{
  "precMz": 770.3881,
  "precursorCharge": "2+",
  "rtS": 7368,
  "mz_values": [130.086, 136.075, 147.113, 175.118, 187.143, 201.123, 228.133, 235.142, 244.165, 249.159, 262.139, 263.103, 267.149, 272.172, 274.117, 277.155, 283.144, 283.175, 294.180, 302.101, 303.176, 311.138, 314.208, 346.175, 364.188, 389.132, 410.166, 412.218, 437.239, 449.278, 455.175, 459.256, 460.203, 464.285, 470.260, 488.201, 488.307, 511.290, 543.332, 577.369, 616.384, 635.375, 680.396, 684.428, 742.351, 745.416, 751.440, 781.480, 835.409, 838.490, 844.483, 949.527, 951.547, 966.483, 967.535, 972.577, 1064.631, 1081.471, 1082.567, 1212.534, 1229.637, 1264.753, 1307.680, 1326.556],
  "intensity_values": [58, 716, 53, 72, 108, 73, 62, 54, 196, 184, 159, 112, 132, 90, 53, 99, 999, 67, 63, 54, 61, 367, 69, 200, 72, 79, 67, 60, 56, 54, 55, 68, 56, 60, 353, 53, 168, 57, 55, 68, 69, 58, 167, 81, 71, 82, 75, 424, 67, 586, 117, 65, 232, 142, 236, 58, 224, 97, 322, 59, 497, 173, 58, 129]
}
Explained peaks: 130.086 y1-NH3; 136.075 imm. Y; 147.113 y1; 262.139 y2; 263.103 int(FD); 283.144 a2; 294.180 int(PPV); 311.138 b2; 488.307 y4; 635.375 int(PPVLLD); 684.428 y6; 781.480 y7; 949.527 y9-H2O; 967.535 y9; 1082.567 y10; 1229.637 y11
Assignment: YFFDEGPPVLLDK [secure]
Modified residues: none
Chemical formula: C75H106N14O21
Error: -2.6 ppm
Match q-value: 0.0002
Species: Homo sapiens
Residues whose order the peaks leave open: Y1-F2, E5-G6, P8-V9

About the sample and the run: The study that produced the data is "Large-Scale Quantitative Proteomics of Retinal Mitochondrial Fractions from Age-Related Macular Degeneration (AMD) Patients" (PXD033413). The sample was taken from Homo sapiens. Experimental condition: material: retinal pigment epithelium, organelle-enriched fraction; clinical group: early AMD (Minnesota Grading System stage 2). The proteins were cleaved with trypsin. Which instrument? Orbitrap Fusion Lumos.